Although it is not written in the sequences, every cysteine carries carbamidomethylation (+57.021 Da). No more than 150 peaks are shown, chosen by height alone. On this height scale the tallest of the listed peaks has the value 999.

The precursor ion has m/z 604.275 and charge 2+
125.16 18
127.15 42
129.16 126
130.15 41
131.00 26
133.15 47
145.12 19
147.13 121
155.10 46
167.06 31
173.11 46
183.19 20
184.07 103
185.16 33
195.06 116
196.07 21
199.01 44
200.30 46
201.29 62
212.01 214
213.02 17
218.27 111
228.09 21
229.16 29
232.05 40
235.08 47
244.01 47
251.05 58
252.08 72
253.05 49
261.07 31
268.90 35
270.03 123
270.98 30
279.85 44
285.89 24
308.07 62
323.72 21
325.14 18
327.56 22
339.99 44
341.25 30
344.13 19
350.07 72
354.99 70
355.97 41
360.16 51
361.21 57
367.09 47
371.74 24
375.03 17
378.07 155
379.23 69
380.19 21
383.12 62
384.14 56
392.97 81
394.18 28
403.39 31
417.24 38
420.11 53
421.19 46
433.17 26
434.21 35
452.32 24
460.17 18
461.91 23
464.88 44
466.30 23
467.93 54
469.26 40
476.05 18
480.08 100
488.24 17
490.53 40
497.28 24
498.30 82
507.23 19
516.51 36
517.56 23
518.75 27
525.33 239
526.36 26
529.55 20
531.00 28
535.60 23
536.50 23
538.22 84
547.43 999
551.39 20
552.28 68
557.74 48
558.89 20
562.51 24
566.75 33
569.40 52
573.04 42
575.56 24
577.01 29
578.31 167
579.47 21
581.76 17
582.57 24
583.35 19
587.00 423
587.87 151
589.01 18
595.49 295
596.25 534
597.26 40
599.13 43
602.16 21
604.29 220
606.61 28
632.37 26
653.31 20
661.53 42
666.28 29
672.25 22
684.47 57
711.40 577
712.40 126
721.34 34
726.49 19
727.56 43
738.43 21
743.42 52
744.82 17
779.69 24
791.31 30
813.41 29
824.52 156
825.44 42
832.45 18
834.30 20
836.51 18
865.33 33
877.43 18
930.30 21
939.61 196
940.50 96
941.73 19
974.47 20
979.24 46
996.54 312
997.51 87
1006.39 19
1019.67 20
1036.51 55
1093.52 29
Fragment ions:
147.13  y1+ +K
218.27  y2+ +A
378.07  y3+ +C
525.33  y4+ +F
596.25  y5+ +A
711.40  y6+ +D
824.52  y7+ +L
939.61  y8+ +D
996.54  y9+ +G
1093.52  y10+ +P
547.43  y10++
212.01  b2+ +NP
497.28  b5+ +GDL
129.16  y1-H2O+
578.31  y5-H2O+
195.06  b2-NH3+
252.08  b3-NH3+
813.41  b8-NH3+
184.07  a2+
595.49  parent-H2O++
526.36  y4+ 13C
579.47  y5-H2O+ 13C
597.26  y5+ 13C
712.40  y6+ 13C
825.44  y7+ 13C
940.50  y8+ 13C
997.51  y9+ 13C
First choice: NPGDLDAFCAK, 99%
PTMs: only the fixed ones; Elemental formula: C51H78N14O18S; Theoretical neutral mass: 1206.5339 Da; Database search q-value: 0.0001; Measured neutral mass: 1206.535 Da; Stretches of unproven order: none

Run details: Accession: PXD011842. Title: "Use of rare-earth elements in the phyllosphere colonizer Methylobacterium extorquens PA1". Organism of origin: Methylorubrum extorquens PA1. Experimental condition: strain: PA1; material: bacterial cells; setting: in planta (Arabidopsis thaliana phyllosphere). The digesting enzyme was trypsin. These are HCD spectra acquired on Orbitrap Fusion. The fragment scans are low resolution (about ±0.5 m/z).